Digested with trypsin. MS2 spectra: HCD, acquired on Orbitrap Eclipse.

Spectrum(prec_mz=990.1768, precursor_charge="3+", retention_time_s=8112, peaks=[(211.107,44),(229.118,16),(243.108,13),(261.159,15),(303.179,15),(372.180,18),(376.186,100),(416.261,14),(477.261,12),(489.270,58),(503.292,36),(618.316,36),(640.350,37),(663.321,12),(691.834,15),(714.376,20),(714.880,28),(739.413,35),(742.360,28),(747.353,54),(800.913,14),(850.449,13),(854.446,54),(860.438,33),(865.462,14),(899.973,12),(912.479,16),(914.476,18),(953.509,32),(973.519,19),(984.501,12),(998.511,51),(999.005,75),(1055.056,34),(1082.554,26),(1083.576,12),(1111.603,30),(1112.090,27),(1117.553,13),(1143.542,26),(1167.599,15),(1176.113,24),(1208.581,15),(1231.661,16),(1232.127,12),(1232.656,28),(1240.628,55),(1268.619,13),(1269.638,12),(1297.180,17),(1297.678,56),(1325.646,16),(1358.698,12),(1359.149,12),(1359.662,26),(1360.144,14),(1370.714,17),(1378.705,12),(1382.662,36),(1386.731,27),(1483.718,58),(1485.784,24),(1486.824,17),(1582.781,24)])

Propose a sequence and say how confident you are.
1. (ac)-SVFLEELLGDKLVTGGGEEVDVHSLGAR (very strong, 99%)

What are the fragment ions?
[(376.186, "b3"), (999.005, "y20^2+i"), (1483.718, "y15"), (489.270, "b4"), (1240.628, "y24^2"), (854.446, "y8"), (747.353, "b6"), (998.511, "y20^2"), (211.107, "b2-H2O"), (640.350, "y6"), (618.316, "b5"), (1382.662, "y14"), (503.292, "y5"), (739.413, "y7"), (1055.056, "y21^2"), (860.438, "b7"), (953.509, "y9"), (1111.603, "y22^2"), (742.360, "y15^2"), (1386.731, "b12"), (1082.554, "y10"), (1176.113, "y23^2"), (1582.781, "y16"), (973.519, "b8"), (1297.180, "y25^2"), (1370.714, "y26^2"), (229.118, "b2"), (1325.646, "y13"), (912.479, "y18^2"), (303.179, "y3"), (261.159, "internal FL"), (691.834, "y14^2"), (1167.599, "y23-NH3^2"), (416.261, "y4"), (1268.619, "y12"), (477.261, "y9^2"), (1232.127, "y24-NH3^2"), (663.321, "y13^2"), (984.501, "parent-NH3^3")]

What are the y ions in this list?
y3, y4, y5, y6, y7, y8, y9, y10, y12, y13, y14, y15, y16, y18, y20, y21, y22, y23, y24, y25 and y26.

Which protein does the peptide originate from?
Nucleoredoxin (Nxn, A0A8C2M2Q5), residues 2 to 29.